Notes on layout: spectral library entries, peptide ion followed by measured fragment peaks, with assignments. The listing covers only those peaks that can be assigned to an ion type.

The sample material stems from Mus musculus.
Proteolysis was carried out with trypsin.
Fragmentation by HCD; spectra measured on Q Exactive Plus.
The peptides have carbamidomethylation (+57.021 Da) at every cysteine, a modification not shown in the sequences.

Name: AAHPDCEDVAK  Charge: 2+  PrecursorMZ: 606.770
84.04	11	imm E-H2O
84.08	38	imm K-NH3
88.04	2	imm D
102.06	10	imm E
110.07	100	imm H
115.09	6	a2
129.10	54	y1-H2O
130.09	21	y1-NH3
133.04	10	imm C(cam)
143.08	3	b2
147.11	32	y1
200.14	3	y2-H2O
201.12	3	y2-NH3
218.15	15	y2
262.13	27	b3-H2O
280.14	46	b3
317.22	8	y3
373.12	3	internal-PDC
432.25	5	y4
467.20	9	y8 2+
492.22	5	b5
502.16	5	internal-PDCE
526.73	9	y9-H2O 2+
535.73	17	y9 2+
571.25	3	y10 2+
617.19	21	internal-PDCED
721.32	9	y6
836.34	3	y7
896.32	13	b8
933.39	54	y8
Confidence in the match: 0.99